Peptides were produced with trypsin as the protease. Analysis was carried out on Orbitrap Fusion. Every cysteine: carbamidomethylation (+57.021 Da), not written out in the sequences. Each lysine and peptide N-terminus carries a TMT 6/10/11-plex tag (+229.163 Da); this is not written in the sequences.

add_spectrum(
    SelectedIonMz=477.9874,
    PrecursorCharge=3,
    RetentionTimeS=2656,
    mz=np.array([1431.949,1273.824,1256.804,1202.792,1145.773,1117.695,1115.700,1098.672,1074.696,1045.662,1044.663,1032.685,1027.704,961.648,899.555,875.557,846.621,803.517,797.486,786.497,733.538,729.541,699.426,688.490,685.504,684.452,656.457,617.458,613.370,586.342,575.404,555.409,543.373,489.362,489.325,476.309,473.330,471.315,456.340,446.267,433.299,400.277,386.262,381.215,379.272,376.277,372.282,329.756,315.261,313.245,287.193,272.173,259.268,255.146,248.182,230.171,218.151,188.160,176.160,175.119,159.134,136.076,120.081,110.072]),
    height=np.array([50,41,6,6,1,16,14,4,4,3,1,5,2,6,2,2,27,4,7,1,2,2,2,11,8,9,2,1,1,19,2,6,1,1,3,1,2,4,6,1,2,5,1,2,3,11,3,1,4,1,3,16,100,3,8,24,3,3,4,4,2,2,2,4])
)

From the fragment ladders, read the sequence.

For precursor m/z 477.9874 and charge 3+: neutral mass 1430.940 Da.

The y-ion series, read from the C-terminus, with a start of 19.018 (water plus a proton):
y1 376.277: +357.259 = K(+229.16)
y2 733.538: +357.261 = K(+229.16)
y3 846.621: +113.083 = L/I
y4 961.648: +115.027 = perhaps D
y5 1032.685: +71.037 = A
y6 1145.773: +113.088 = L/I
Remainder from the last y ion to MH+: 286.17 = G with the terminal +229.16

b series, read from the N-terminus, beginning at a proton (1.007):
b1 287.193: +286.186 = G with the terminal +229.16
b2 400.277: +113.084 = L/I
b3 471.315: +71.038 = A
b4 586.342: +115.027 = perhaps D
b5 699.426: +113.084 = L/I
From: last b ion; to: whole peptide (MH+ - H2O); difference: 714.51 = perhaps K(+229.16) + K(+229.16)

These steps get as far as GLA[gap 115.027]LKK, leaving the gaps open. Any L could be I.

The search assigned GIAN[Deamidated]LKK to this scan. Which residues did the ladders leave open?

115.027 = N[Deamidated] (calculated 115.027)
Peptide mass: 1430.943 Da (calculated).

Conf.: 0.99
Ion assignments: [(376.277, "y1"), (733.538, "y2"), (846.621, "y3"), (961.648, "y4"), (1032.685, "y5"), (1145.773, "y6"), (287.193, "b1"), (400.277, "b2"), (471.315, "b3"), (586.342, "b4"), (699.426, "b5"), (372.282, "a2"), (1431.949, "precursor"), (230.171, "cleaved tag")]